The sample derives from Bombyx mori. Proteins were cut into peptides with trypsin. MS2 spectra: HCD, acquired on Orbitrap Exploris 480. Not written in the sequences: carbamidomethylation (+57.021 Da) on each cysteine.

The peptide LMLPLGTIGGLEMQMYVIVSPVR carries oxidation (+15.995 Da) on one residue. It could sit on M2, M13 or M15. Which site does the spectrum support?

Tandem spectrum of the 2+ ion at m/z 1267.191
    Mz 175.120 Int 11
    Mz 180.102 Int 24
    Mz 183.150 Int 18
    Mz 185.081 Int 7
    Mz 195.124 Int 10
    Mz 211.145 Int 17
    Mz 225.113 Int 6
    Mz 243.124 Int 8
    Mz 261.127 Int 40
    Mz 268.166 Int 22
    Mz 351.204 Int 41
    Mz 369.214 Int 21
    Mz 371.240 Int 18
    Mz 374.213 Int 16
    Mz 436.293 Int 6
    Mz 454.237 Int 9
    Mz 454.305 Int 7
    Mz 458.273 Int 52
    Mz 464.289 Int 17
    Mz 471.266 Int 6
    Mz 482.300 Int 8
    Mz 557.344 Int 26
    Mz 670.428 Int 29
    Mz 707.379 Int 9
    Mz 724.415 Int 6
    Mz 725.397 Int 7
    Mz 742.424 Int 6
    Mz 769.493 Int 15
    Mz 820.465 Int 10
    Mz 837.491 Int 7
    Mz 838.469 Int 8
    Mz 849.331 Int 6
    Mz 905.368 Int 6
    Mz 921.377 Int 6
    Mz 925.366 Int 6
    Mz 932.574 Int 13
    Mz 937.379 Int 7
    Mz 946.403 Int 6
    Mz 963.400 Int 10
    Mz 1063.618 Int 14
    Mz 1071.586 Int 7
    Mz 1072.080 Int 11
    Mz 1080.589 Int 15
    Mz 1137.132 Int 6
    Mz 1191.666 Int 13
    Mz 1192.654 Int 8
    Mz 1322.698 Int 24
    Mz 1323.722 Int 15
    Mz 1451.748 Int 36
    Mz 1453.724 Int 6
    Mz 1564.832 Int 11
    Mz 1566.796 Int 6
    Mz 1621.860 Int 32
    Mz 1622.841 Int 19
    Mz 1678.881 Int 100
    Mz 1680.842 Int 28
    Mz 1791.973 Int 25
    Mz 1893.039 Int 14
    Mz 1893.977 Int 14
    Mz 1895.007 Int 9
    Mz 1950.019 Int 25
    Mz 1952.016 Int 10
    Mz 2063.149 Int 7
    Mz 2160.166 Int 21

The modification is placed on M2, which gives LM[+15.9949]LPLGTIGGLEMQMYVIVSPVR. A modification at M2 accounts for b2 at 261.127, y12 at 1451.748 and y15 at 1678.881, whereas one at M13 does not. The ions b2 at 261.127, y12 at 1451.748 and y15 at 1678.881 fit M2 and not M15.

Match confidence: near certain, 99%
Fragment ions:
175.120 → y1
371.240 → y3
458.273 → y4
557.344 → y5
670.428 → y6
769.493 → y7
932.574 → y8
1063.618 → y9
1191.666 → y10
1322.698 → y11
1451.748 → y12
1564.832 → y13
1621.860 → y14
1678.881 → y15
1791.973 → y16
1893.039 → y17
1950.019 → y18
2063.149 → y19
2160.166 → y20
1080.589 → y20^2
1137.132 → y21^2
261.127 → b2
374.213 → b3
471.266 → b4
742.424 → b7
1071.586 → y20-18^2
1072.080 → y20-17^2
724.415 → b7-18
837.491 → b8-18
1453.724 → b14-17
183.150 → int. LP-28
211.145 → int. LP
268.166 → int. PLG
369.214 → int. PLGT
482.300 → int. PLGTI